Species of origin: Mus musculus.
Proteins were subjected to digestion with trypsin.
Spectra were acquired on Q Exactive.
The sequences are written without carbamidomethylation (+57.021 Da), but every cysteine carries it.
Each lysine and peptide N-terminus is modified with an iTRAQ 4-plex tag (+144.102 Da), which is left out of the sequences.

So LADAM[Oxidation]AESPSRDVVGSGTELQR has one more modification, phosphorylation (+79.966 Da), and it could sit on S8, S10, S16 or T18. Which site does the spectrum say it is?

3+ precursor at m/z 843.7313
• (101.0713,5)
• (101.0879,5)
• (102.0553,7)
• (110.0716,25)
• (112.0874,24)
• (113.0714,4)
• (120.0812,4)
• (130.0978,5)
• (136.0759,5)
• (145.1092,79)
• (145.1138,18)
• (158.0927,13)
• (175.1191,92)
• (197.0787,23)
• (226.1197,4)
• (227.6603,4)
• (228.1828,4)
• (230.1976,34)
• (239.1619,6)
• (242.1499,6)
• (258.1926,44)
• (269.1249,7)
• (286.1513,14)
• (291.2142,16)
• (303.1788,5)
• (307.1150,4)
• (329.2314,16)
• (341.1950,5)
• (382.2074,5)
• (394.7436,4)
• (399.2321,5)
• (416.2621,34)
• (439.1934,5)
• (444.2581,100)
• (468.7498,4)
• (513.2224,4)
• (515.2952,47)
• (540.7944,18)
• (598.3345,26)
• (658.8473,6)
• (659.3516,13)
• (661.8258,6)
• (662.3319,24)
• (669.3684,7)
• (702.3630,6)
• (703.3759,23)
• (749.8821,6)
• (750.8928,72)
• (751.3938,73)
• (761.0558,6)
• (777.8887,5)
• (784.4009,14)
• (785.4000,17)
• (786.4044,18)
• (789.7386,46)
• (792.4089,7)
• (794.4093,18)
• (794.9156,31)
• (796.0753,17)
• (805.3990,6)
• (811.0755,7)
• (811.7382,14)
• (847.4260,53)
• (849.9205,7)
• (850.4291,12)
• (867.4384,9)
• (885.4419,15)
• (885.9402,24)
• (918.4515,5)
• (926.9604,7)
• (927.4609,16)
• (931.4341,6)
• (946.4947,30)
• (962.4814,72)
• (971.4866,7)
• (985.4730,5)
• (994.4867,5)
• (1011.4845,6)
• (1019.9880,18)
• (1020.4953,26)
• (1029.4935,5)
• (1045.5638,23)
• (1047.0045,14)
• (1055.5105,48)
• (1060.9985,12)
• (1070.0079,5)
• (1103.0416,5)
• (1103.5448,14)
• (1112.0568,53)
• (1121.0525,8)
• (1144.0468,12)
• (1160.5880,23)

It is on S8, making the peptide LADAM[Oxidation]AES[Phospho]PSRDVVGSGTELQR. A modification at S8 accounts for y13++ at 702.3630 and y14++ at 750.8928, whereas one at S10 does not. On the basis of y14++ at 750.8928, y8 at 847.4260 and y9 at 946.4947, the site that fits is S8, not S16. On the basis of y14++ at 750.8928, y8 at 847.4260 and y9 at 946.4947, the site that fits is S8, not T18.

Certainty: 99%
Fragment matches: 444.2581 b3 | 175.1191 y1 | 145.1092 tag ion | 751.3938 y14++ iso1 | 750.8928 y14++ | 847.4260 y8 | 515.2952 b4 | 258.1926 b1 | 416.2621 y3 | 230.1976 a1 | 946.4947 y9 | 598.3345 b5-CH4SO | 662.3319 b5 | 885.9402 y17-H3PO4++ iso1 | 112.0874 imm(R-NH3) | 703.3759 y6 | 1045.5638 y10 | 1160.5880 y11 | 785.4000 y15-H3PO4++ | 329.2314 b2 | 885.4419 y17-H3PO4++ | 286.1513 y2-NH3 | 158.0927 y1-NH3 | 850.4291 y16-H3PO4++ iso1 | 849.9205 y16-H3PO4++ | 102.0553 imm(E) | 669.3684 b6-CH4SO | 811.0755 precursor-H3PO4+++ | 658.8473 y12++ | 931.4341 b8-H3PO4 | 702.3630 y13++ | 242.1499 int. LQ | 303.1788 y2 | 341.1950 int. PSR | 994.4867 y19-H3PO4++ | 101.0713 imm(Q) | 399.2321 y3-NH3